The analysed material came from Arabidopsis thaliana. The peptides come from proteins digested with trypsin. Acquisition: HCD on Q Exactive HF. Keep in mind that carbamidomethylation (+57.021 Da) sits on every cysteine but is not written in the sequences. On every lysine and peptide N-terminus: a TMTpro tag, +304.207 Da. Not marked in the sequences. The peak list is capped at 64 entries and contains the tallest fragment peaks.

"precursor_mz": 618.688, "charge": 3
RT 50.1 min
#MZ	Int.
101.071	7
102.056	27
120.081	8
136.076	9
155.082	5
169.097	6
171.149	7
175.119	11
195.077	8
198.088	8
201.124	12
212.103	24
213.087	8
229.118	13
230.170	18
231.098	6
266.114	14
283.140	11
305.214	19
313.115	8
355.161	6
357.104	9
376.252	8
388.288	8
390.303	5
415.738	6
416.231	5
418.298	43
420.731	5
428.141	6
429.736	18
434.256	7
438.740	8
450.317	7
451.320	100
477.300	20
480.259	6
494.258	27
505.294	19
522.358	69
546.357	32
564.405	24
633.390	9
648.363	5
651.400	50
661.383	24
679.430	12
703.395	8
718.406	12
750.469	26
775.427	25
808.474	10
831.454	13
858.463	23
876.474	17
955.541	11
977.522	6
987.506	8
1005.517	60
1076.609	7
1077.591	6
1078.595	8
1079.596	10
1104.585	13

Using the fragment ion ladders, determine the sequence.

In neutral form, the 3+ precursor at m/z 618.688 has a mass of 1853.042 Da.

y series, read from the C-terminus, beginning at water plus a proton (19.018):
y1 451.320: +432.302 = K(+304.21)
y2 522.358: +71.038 = A
y3 651.400: +129.042 = E
y4 750.469: +99.069 = V
Step from the last y ion to MH+: 1103.58 = a gap that this step does not resolve

b ladder (N-terminus first), start = proton (1.007):
b1 418.298: +417.291 = L/I with the terminal +304.21
b2 546.357: +128.059 = Q
b3 661.383: +115.026 = perhaps D
b4 718.406: +57.023 = G
b5 775.427: +57.021 = G
b6 876.474: +101.047 = T
b7 1005.517: +129.043 = E
b8 1104.585: +99.068 = V

Reading, N- to C-terminus: LQ<115.026>GGTEVVEAK (unresolved stretches are given as masses). L stands for leucine or isoleucine, which have the same mass.

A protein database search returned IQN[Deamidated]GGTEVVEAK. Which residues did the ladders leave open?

115.026: N[Deamidated], 115.027 by calculation
The whole peptide comes to 1853.039 Da, against 1853.042 measured.

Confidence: secure, 99%
Assignments:
m/z 451.320: y1
m/z 522.358: y2
m/z 651.400: y3
m/z 750.469: y4
m/z 418.298: b1
m/z 546.357: b2
m/z 661.383: b3
m/z 718.406: b4
m/z 775.427: b5
m/z 876.474: b6
m/z 1005.517: b7
m/z 1104.585: b8
m/z 858.463: b6-H2O
m/z 987.506: b7-H2O
m/z 390.303: a1
m/z 633.390: a3
m/z 977.522: a7
m/z 201.124: int(EV-CO)
m/z 213.087: int(TE-H2O)
m/z 229.118: int(EV)
m/z 231.098: int(TE)
m/z 101.071: immonium Q
m/z 102.056: immonium E
m/z 305.214: intact tag